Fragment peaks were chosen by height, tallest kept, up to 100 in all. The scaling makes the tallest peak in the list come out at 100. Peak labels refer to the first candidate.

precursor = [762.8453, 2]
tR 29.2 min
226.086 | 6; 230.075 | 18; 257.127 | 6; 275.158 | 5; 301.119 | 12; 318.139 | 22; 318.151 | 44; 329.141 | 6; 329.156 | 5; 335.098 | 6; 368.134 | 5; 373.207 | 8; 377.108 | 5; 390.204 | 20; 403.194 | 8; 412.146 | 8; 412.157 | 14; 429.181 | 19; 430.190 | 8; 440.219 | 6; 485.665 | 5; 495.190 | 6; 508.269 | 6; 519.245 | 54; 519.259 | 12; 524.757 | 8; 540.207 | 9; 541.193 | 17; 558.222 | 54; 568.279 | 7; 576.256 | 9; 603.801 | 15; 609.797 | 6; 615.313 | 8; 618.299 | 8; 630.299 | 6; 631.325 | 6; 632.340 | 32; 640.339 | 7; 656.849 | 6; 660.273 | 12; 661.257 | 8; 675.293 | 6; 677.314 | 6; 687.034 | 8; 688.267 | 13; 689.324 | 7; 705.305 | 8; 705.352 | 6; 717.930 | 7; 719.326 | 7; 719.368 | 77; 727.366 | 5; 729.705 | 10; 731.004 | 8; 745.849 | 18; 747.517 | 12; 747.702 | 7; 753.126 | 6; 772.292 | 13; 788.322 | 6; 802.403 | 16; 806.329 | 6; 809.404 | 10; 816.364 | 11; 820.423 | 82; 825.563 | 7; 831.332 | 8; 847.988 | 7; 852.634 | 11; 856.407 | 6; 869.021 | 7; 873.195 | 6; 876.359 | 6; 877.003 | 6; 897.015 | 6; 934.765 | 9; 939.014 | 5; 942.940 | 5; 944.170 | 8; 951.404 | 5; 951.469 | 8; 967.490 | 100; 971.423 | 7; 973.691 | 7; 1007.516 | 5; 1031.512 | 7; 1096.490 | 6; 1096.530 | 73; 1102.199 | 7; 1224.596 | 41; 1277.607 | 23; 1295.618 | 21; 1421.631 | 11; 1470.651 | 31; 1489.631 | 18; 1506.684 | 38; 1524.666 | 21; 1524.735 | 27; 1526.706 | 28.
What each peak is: 390.204 y(3) +DQK | 519.245 y(4) +E | 632.340 y(5) +L | 719.368 y(6) +S | 820.423 y(7) +T | 967.490 y(8) +F | 1096.530 y(9) +E | 1224.596 y(10) +Q | 1295.618 y(11) +A | 705.352 y(12)++ +N | 230.075 b(2) +DN | 301.119 b(3) +A | 429.181 b(4) +Q | 558.222 b(5) +E | 705.305 b(6) +F | 806.329 b(7) +T | 615.313 y(5)-NH3 | 802.403 y(7)-H2O | 603.801 y(10)-H2O++ | 1277.607 y(11)-H2O | 412.146 b(4)-NH3 | 540.207 b(5)-H2O | 541.193 b(5)-NH3 | 688.267 b(6)-NH3 | 788.322 b(7)-H2O | 876.359 b(8)-NH3
Rank 1: DNAQEFTSLEDQK (prob. 99%)
Modified residues: none
Formula: C63H97N17O27
Monoisotopic mass: 1523.6740 Da
Precursor mass error: +1.4 ppm
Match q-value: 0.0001
Measured neutral mass: 1523.676 Da
Stretches of unproven order: D11-K13

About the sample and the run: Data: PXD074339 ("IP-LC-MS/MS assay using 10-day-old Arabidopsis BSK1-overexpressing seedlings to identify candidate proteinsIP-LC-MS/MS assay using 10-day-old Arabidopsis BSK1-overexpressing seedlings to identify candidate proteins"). Origin (species): Arabidopsis thaliana. The digestion used trypsin. Note that the data were acquired on timsTOF Pro with CID fragmentation.